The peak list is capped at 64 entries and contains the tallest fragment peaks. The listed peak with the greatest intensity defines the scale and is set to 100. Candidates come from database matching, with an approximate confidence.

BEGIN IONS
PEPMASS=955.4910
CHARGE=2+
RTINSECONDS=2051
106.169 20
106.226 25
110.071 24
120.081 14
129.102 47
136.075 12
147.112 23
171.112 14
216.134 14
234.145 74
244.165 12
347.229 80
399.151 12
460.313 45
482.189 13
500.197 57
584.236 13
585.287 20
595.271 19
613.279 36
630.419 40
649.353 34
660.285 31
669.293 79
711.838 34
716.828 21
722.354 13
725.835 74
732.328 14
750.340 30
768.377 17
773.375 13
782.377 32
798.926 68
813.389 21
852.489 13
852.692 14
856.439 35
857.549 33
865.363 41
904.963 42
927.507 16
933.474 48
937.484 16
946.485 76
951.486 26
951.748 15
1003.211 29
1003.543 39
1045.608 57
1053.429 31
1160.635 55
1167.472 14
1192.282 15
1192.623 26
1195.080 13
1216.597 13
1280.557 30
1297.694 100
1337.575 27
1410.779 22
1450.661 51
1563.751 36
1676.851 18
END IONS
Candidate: TPDGEIHDGMGGIGLILSK
Reliability: near certain, 99%
Mods: none
Theoretical neutral mass: 1908.9615 Da
Precursor error: +3.1 ppm
Bonds covered: 15 of 18
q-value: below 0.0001
Source protein: Phospholipid/glycerol acyltransferase (Amuc_0595, B2UPF5)
Taxon: Akkermansia muciniphila
Neutral mass: 1908.967 Da
Peak annotations: 110.071 H immonium | 129.102 y1-18 | 147.112 y1 | 171.112 a2 | 216.134 y2-18 | 234.145 y2 | 347.229 y3 | 399.151 internal-PDGE | 460.313 y4 | 482.189 b5-18 | 500.197 b5 | 584.236 b12^2+ | 585.287 a6 | 595.271 b6-18 | 613.279 b6 | 630.419 y6 | 649.353 y13^2+ | 660.285 b14-18^2+ | 669.293 b14^2+ | 716.828 b15-18^2+ | 725.835 b15^2+ | 732.328 b7-18 | 750.340 b7 | 773.375 b16-18^2+ | 782.377 b16^2+ | 798.926 y16^2+ | 856.439 y17^2+ | 857.549 y9 | 865.363 b8 | 904.963 y18^2+ | 946.485 precursor-18^2+ | 1045.608 y11 | 1053.429 b10 | 1160.635 y12 | 1167.472 b12 | 1280.557 b13 | 1297.694 y13 | 1337.575 b14 | 1410.779 y14 | 1450.661 b15 | 1563.751 b16

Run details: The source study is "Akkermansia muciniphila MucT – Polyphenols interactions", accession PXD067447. Source organism: Akkermansia muciniphila ATCC BAA-835. Recorded for this sample: strain: MucT (ATCC BAA-835); material: cells; medium: basal medium; treatment: vehicle control; time: 21 h. Proteolysis: trypsin. The spectra come from Orbitrap Exploris 480, and fragmentation was by HCD.